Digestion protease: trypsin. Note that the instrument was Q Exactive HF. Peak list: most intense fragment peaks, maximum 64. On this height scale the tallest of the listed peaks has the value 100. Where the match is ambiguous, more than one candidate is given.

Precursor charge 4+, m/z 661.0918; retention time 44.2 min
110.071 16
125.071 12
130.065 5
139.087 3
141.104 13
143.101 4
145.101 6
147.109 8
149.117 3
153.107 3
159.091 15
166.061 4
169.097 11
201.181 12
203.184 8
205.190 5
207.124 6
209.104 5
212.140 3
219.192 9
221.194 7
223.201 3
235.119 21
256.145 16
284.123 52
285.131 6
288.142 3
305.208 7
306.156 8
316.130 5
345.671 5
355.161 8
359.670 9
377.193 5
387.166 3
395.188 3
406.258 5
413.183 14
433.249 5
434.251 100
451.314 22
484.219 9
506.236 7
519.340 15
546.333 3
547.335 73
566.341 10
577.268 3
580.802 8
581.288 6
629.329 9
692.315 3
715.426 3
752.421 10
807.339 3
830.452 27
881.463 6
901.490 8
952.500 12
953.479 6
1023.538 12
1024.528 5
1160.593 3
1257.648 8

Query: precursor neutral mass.
2640.338 Da = 4 × (m/z − 1.00728).

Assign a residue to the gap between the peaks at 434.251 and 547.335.
A gap of 113.084 fits leucine or isoleucine (L/I), residue mass 113.084.

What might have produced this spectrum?
* (itraq8)-EIPADAPWEAPHAAEWDK(itraq8) 99%

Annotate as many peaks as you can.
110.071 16 immonium H
125.071 12 n/a
130.065 5 n/a
139.087 3 n/a
141.104 13 n/a
143.101 4 n/a
145.101 6 n/a
147.109 8 n/a
149.117 3 n/a
153.107 3 n/a
159.091 15 immonium W
166.061 4 n/a
169.097 11 int. PA
201.181 12 n/a
203.184 8 n/a
205.190 5 n/a
207.124 6 int. PH-CO
209.104 5 int. HA
212.140 3 n/a
219.192 9 n/a
221.194 7 n/a
223.201 3 n/a
235.119 21 int. PH
256.145 16 n/a
284.123 52 int. PAD
285.131 6 n/a
288.142 3 n/a
305.208 7 n/a
306.156 8 int. APH
316.130 5 int. WE
345.671 5 n/a
355.161 8 int. PADA
359.670 9 n/a
377.193 5 int. APHA
387.166 3 int. WEA
395.188 3 n/a
406.258 5 a1
413.183 14 int. PWE
433.249 5 n/a
434.251 100 b1
451.314 22 y1
484.219 9 int. APWE
506.236 7 int. PHAAE
519.340 15 a2
546.333 3 n/a
547.335 73 b2
566.341 10 y2
577.268 3 n/a
580.802 8 y7(2+)
581.288 6 n/a
629.329 9 y8(2+)
692.315 3 int. PHAAEW
715.426 3 b4
752.421 10 y3
807.339 3 n/a
830.452 27 b5
881.463 6 y4
901.490 8 b6
952.500 12 y5
953.479 6 n/a
1023.538 12 y6
1024.528 5 n/a
1160.593 3 y7
1257.648 8 y8

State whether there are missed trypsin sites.
No site was missed.

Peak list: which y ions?
y1, y2, y3, y4, y5, y6, y7 and y8.

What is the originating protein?
Amine oxidase (LOC108634360, A0A452FN69), residues 114 to 131.

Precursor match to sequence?
-2.0 ppm, based on a calculated m/z of 661.0931.